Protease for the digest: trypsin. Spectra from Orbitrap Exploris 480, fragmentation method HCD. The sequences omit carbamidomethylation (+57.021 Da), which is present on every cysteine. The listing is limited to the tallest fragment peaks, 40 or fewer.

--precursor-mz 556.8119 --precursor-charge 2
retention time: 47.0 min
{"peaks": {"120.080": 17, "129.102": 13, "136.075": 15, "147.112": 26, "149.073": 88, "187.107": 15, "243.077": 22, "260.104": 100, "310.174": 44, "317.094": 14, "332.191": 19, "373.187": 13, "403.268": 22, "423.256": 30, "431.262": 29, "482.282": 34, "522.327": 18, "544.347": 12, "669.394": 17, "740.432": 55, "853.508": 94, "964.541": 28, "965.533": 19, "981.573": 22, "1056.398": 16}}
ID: MQLAFVLYK
How sure: firm, 99%
PTMs: none | Intensity explained: 72% | Bonds covered: 8 of 8 | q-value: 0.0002 | Observed mass: 1111.609 Da
Assigned peaks:
* 120.080 = immonium F
* 129.102 = y1-H2O
* 136.075 = immonium Y
* 147.112 = y1
* 243.077 = b2-NH3
* 260.104 = b2
* 310.174 = y2
* 332.191 = int. LAF
* 373.187 = b3
* 423.256 = y3
* 431.262 = int. LAFV
* 522.327 = y4
* 669.394 = y5
* 740.432 = y6
* 853.508 = y7
* 964.541 = y8-NH3
* 981.573 = y8